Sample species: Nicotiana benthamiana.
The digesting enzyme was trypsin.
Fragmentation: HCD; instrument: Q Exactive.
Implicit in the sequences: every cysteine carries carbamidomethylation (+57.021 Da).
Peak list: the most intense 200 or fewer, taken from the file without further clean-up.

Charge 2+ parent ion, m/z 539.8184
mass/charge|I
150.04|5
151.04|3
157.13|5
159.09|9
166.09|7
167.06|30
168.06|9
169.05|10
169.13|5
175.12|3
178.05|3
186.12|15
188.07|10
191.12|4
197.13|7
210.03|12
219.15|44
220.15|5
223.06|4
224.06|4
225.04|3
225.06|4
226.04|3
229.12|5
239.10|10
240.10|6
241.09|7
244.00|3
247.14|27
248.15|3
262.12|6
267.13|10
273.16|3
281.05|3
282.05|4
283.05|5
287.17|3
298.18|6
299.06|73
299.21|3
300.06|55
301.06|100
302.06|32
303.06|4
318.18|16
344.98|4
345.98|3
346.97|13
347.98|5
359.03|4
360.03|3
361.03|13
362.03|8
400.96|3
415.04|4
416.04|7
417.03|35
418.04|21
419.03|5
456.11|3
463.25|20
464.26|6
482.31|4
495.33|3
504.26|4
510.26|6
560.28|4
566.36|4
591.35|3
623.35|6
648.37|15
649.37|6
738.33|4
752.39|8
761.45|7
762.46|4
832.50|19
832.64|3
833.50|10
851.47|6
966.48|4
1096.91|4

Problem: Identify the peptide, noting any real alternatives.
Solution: {"VFALGKPVTF": "confident"}

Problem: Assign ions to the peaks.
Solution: 166.09 = y1, 219.15 = a2, 220.15 = a2 13C, 247.14 = b2, 248.15 = b2 13C, 267.13 = y2, 287.17 = y5-H2O++, 298.18 = internal PVT, 299.21 = internal LGK, 318.18 = b3, 463.25 = y4, 591.35 = y5, 648.37 = y6, 649.37 = y6 13C, 761.45 = y7, 762.46 = y7 13C, 832.50 = y8, 833.50 = y8 13C